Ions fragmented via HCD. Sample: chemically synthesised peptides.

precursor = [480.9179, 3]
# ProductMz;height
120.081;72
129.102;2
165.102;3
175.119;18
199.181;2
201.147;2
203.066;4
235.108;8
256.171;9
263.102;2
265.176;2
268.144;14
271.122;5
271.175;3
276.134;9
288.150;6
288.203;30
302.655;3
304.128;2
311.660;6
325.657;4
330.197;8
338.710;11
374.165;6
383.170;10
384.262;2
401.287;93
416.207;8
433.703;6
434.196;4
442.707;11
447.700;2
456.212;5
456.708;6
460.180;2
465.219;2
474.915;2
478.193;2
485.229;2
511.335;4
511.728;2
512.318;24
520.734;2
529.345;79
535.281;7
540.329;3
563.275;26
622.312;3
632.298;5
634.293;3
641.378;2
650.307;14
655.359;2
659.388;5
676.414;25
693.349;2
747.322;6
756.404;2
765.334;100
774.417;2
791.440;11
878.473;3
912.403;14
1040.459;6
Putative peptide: MRAGFSDFQLIR - 99%
Elemental formula: C64H101N19O17S
Calculated monoisotopic mass: 1439.7344 Da
Precursor error: -1.7 ppm
Observed mass: 1439.732 Da
Peaks accounted for: 120.081 [imm(F)] | 175.119 [y1+] | 201.147 [y3++] | 203.066 [internal-SD] | 235.108 [internal-FS] | 263.102 [internal-DF] | 265.176 [y4++] | 271.122 [b2-NH3+] | 271.175 [y2-NH3+] | 276.134 [internal-FQ] | 288.150 [b2+] | 288.203 [y2+] | 325.657 [b6++] | 330.197 [y5-NH3++] | 338.710 [y5++] | 374.165 [b7-H2O++] | 383.170 [b7++] | 384.262 [y3-NH3+] | 401.287 [y3+] | 416.207 [b4+] | 447.700 [b8-H2O++] | 456.708 [b8++] | 474.915 [parent-H2O+++] | 478.193 [internal-SDFQ] | 511.335 [y4-H2O+] | 511.728 [b9-H2O++] | 512.318 [y4-NH3+] | 520.734 [b9++] | 529.345 [y4+] | 535.281 [a5+] | 563.275 [b5+] | 622.312 [a6+] | 632.298 [b6-H2O+] | 650.307 [b6+] | 655.359 [y11++] | 659.388 [y5-NH3+] | 676.414 [y5+] | 747.322 [b7-H2O+] | 765.334 [b7+] | 774.417 [y6-NH3+] | 791.440 [y6+] | 878.473 [y7+] | 912.403 [b8+] | 1040.459 [b9+]